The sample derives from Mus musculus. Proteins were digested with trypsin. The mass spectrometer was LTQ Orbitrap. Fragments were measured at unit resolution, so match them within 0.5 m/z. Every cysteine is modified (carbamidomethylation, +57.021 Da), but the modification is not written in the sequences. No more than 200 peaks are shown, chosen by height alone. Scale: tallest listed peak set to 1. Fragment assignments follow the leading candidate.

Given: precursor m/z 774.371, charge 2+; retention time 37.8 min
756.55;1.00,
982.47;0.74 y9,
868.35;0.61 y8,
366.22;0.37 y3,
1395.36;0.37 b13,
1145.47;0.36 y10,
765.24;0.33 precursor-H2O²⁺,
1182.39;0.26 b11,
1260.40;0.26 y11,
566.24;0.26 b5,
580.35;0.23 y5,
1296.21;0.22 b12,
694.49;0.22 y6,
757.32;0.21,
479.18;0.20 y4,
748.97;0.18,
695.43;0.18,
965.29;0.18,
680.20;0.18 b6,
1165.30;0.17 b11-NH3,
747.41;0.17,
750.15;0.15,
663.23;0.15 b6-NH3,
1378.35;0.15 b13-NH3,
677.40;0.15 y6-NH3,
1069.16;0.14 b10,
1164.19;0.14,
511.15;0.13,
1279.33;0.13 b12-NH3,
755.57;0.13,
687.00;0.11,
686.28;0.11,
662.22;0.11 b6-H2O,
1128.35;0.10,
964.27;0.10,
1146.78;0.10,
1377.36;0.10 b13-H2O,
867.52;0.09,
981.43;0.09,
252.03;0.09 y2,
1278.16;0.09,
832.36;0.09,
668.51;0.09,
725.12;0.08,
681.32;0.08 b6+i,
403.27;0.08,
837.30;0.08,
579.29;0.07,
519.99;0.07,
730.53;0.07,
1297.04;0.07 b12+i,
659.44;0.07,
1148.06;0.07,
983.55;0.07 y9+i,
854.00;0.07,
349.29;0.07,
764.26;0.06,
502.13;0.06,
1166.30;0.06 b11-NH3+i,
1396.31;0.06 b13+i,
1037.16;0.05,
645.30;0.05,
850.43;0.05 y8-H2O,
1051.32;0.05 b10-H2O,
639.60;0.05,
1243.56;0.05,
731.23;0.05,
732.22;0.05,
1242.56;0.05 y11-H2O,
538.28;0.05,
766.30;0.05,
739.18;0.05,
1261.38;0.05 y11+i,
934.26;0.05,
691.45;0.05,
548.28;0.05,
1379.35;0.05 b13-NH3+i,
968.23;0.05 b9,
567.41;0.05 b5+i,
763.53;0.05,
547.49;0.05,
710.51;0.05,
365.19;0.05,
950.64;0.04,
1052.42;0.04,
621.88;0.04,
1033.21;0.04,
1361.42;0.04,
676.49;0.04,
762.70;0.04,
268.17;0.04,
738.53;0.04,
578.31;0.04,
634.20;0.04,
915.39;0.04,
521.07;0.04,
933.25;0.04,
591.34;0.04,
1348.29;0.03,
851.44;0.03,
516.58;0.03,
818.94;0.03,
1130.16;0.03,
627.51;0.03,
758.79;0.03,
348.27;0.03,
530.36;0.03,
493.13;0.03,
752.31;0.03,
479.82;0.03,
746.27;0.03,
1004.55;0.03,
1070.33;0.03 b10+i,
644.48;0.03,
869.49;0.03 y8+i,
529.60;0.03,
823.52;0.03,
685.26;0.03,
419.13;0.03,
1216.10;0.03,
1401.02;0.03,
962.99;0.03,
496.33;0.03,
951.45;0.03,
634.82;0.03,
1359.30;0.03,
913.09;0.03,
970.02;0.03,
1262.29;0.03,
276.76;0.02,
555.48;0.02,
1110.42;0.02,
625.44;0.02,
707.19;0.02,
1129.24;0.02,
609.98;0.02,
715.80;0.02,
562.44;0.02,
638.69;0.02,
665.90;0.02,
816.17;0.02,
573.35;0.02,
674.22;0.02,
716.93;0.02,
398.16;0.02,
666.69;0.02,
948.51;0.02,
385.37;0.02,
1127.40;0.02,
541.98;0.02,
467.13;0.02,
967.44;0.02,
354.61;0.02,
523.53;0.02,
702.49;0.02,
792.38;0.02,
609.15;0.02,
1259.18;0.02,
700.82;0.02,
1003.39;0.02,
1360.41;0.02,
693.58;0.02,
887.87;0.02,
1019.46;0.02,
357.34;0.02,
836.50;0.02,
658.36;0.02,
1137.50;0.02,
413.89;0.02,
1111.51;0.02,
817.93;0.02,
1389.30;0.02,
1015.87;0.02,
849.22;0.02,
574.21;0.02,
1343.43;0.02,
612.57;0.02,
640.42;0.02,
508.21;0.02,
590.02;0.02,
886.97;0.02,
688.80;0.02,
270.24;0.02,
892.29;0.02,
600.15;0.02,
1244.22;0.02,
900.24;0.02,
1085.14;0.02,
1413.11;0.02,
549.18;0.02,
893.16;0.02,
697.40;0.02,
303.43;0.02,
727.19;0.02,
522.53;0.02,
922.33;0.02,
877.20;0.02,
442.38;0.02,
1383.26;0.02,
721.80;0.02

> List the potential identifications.
SAEDYNSSNTLNVK[Label:13C(6)]
Certainty: 0.99

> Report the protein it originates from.
Serine/threonine-protein kinase PAK 1 (Pak1, O88643), residues 149 to 162.

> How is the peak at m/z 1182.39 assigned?
It is b11 at m/z 1182.39: the first 11 residues (SAEDYNSSNTL), charge 1+.